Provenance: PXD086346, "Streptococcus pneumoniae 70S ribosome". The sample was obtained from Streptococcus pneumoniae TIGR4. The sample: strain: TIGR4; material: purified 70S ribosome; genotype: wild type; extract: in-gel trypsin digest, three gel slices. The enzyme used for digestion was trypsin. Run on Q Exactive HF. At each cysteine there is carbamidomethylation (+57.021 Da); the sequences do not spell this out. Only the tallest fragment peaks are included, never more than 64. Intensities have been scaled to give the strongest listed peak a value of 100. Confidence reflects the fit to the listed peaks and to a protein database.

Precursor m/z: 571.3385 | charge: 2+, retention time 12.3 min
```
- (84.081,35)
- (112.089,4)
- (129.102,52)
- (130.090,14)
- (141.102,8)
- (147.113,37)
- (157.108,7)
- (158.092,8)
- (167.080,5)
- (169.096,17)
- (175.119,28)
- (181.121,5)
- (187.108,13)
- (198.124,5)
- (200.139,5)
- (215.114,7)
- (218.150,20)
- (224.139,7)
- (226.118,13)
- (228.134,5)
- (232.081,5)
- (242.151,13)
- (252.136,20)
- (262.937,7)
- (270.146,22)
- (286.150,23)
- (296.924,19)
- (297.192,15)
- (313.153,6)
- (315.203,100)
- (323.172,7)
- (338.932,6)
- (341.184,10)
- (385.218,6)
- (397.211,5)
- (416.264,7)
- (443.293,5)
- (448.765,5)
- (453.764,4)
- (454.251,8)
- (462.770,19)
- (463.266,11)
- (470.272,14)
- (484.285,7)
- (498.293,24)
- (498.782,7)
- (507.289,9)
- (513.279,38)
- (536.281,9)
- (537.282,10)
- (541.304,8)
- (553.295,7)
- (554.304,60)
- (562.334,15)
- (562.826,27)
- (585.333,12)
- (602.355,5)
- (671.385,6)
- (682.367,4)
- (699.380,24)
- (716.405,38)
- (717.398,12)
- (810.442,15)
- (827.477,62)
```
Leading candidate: REVLSNKPAK
Estimated probability: 99%
Mods: none
Molecular formula: C49H88N16O15
Monoisotopic mass: 1140.6615 Da
Precursor mass error: +0.8 ppm
Explained intensity: 54%
Protein match: Large ribosomal subunit protein uL3 (rplC, Q97SV5)
Protein positions: 57-66
Protein's organism: Streptococcus pneumoniae
Residues whose order the peaks leave open: R1-E2, L4-S5
Annotation: [(84.081, "immonium K-NH3"), (112.089, "immonium R-NH3"), (129.102, "y1-H2O"), (141.102, "int(PA-CO)"), (147.113, "y1"), (169.096, "int(PA)"), (200.139, "y2-H2O"), (218.150, "y2"), (286.150, "b2"), (297.192, "y3-H2O"), (315.203, "y3"), (341.184, "b6-H2O^2"), (385.218, "b3"), (443.293, "y4"), (453.764, "b8-H2O^2"), (454.251, "b8-NH3^2"), (462.770, "b8^2"), (484.285, "y9-H2O^2"), (498.293, "b9^2"), (562.334, "precursor-H2O^2"), (562.826, "precursor-NH3^2"), (585.333, "b5"), (671.385, "a6"), (699.380, "b6"), (810.442, "b7-NH3"), (827.477, "b7")]